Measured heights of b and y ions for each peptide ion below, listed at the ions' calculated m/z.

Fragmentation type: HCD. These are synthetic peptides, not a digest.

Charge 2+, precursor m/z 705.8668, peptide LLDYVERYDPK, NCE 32
147.113;12 <y1>
227.175;4 <b2>
244.166;100 <y2>
342.202;7 <b3>
505.266;1 <b4>
535.269;1 <y8^2+>
649.325;2 <y10^2+>
678.357;2 <y5>
807.400;3 <y6>
889.478;2 <b7>
906.468;4 <y7>
1052.541;1 <b8>
1069.531;5 <y8>
1167.568;87 <b9>
1184.558;12 <y9>
1297.642;2 <y10>

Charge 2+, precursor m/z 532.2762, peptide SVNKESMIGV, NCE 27
118.086;23 <y1>
175.108;100 <y2>
187.108;27 <b2>
288.192;17 <y3>
301.151;4 <b3>
388.684;3 <b7^2+>
419.232;2 <y4>
429.246;4 <b4>
445.226;2 <b8^2+>
473.737;3 <b9^2+>
558.288;7 <b5>
635.307;1 <y6>
645.320;11 <b6>
763.402;7 <y7>
776.361;76 <b7>
877.445;70 <y8>
889.445;63 <b8>
946.466;24 <b9>

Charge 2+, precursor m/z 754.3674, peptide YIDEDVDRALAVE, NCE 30
277.155;38 <b2>
318.166;10 <y3>
392.182;19 <b3>
503.727;7 <b8^2+>
521.224;2 <b4>
539.246;3 <b9^2+>
595.788;9 <b10^2+>
636.251;2 <b5>
658.388;10 <y6>
735.320;2 <b6>
773.415;16 <y7>
872.484;16 <y8>
987.511;22 <y9>
1006.448;12 <b8>
1077.485;4 <b9>
1116.553;19 <y10>
1190.569;46 <b10>
1231.580;100 <y11>
1344.664;6 <y12>

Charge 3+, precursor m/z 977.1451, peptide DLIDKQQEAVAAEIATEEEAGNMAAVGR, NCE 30
175.119;13 <y1>
229.118;22 <b2>
232.140;100 <y2>
331.209;25 <y3>
402.246;30 <y4>
473.283;31 <y5>
521.264;39 <b9^2+>
570.798;36 <b10^2+>
604.324;10 <y6>
606.317;56 <b11^2+>
641.836;8 <b12^2+>
706.357;25 <b13^2+>
718.366;18 <y7>
775.388;75 <y8>
846.425;53 <y9>
970.484;8 <b8>
975.468;36 <y10>
977.984;9 <b18^2+>
1041.521;28 <b9>
1104.510;60 <y11>
1140.589;31 <b10>
1211.627;24 <b11>
1233.553;21 <y12>
1282.664;9 <b12>
1334.600;31 <y13>
1405.638;30 <y14>
1411.706;11 <b13>

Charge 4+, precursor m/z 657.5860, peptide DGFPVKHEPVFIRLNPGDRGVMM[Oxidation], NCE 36
166.053;74 <y1>
173.056;22 <b2>
297.094;15 <y2>
320.124;24 <b3>
391.203;13 <b7^2+>
417.177;7 <b4>
439.697;9 <y8^2+>
455.725;20 <b8^2+>
504.251;11 <b9^2+>
516.245;5 <b5>
573.301;21 <y15^3+>
609.285;10 <y5>
616.315;2 <y16^3+>
631.311;4 <y11^2+>
662.001;18 <y17^3+>
687.853;15 <y12^2+>
704.700;19 <y18^3+>
737.722;7 <y19^3+>
761.387;64 <y13^2+>
770.073;51 <y20^3+>
777.750;2 <b21^3+>
810.921;24 <y14^2+>
821.430;3 <b22^3+>
859.447;100 <y15^2+>
878.386;9 <y8>
910.442;16 <b8>
923.969;24 <y16^2+>
952.513;2 <b17^2+>
992.498;28 <y17^2+>
1056.546;7 <y18^2+>
1106.563;3 <b10>

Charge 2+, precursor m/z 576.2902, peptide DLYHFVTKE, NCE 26
148.060;42 <y1>
229.118;44 <b2>
276.155;57 <y2>
377.203;44 <y3>
380.703;42 <y6^2+>
392.182;10 <b3>
438.716;2 <b7^2+>
462.235;100 <y7^2+>
476.271;22 <y4>
502.764;24 <b8^2+>
518.777;39 <y8^2+>
529.241;45 <b4>
623.340;50 <y5>
676.309;37 <b5>
760.399;53 <y6>
775.377;58 <b6>
876.425;58 <b7>
923.462;28 <y7>
1004.520;10 <b8>